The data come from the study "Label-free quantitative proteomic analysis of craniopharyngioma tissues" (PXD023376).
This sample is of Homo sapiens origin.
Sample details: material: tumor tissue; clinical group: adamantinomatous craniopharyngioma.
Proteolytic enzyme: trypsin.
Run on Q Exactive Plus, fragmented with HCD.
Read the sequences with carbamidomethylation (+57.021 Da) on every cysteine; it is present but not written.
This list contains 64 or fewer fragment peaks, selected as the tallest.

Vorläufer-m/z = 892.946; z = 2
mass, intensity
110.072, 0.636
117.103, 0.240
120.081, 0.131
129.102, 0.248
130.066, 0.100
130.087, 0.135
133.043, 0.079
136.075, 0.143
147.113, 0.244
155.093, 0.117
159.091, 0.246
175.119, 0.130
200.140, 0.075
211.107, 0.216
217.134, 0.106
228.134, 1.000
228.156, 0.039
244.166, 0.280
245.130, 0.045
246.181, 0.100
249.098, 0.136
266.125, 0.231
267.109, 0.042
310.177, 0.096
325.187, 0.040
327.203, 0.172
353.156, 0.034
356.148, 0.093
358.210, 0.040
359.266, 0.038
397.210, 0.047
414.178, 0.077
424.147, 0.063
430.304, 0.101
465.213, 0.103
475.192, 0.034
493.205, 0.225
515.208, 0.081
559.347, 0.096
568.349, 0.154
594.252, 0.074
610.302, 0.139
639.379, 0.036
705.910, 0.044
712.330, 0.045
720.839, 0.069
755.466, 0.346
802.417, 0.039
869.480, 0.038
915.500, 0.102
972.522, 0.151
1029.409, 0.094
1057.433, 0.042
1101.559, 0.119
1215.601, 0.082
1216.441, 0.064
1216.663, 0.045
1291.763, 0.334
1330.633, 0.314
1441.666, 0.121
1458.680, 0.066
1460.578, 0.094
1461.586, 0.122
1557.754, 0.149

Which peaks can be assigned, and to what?
129.102 y1-H2O | 130.087 y1-NH3 | 133.043 C(cam) immonium | 147.113 y1 | 200.140 a2 | 211.107 b2-NH3 | 228.134 b2 | 246.181 y2 | 310.177 b3-NH3 | 327.203 b3 | 359.266 y3 | 397.210 internal-PVEA | 414.178 internal-GCPV | 430.304 y4 | 559.347 y5 | 720.839 y13-H2O²⁺ | 755.466 y7 | 915.500 y8 | 972.522 y9 | 1101.559 y10 | 1215.601 y11 | 1330.633 y12 | 1441.666 y13-NH3 | 1458.680 y13 | 1557.754 y14

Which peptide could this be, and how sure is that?
VQVQDNEGCPVEALVK
Estimated probability: 99%
Probably co-isolated: HQSACKDSDWPFCSDEDWNYK (3+, m/z 892.36): 266.125 b2 | 353.156 b3 | 610.302 y4 | 1029.409 b9 | 1460.578 y11